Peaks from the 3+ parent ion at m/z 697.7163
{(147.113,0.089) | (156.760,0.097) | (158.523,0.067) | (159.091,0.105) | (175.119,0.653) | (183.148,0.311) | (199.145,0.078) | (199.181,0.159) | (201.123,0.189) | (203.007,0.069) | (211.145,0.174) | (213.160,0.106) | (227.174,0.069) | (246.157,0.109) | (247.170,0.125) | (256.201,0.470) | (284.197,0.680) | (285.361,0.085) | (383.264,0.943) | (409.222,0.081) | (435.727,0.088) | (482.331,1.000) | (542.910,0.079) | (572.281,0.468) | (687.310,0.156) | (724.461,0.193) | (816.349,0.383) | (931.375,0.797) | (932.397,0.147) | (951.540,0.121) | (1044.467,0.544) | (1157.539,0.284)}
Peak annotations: 175.119: y1, 183.148: int. PL-CO, 199.145: int. VV, 199.181: int. LL-CO, 211.145: int. PL, 213.160: int. LV, 227.174: int. LL, 246.157: y2, 256.201: a2, 284.197: b2, 383.264: b3, 409.222: y3, 482.331: b4, 572.281: y4, 687.310: y5, 724.461: b6, 816.349: y6, 931.375: y7, 1044.467: y8, 1157.539: y9
Match: (cam)-ILVVIEPLLIDEDYYAR
Reliability: more likely than not, 70%

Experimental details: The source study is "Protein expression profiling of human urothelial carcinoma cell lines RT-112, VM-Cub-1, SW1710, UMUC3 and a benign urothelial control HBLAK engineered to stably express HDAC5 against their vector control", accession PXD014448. The biological source of the sample is Homo sapiens. Sample conditions: strain: VM-CUB-1; material: cultured cells; genotype: empty vector control; health: urothelial carcinoma; medium: DMEM GlutaMAX with 10% fetal calf serum. Enzyme: trypsin. Tandem mass spectra were obtained on Q Exactive by means of HCD fragmentation.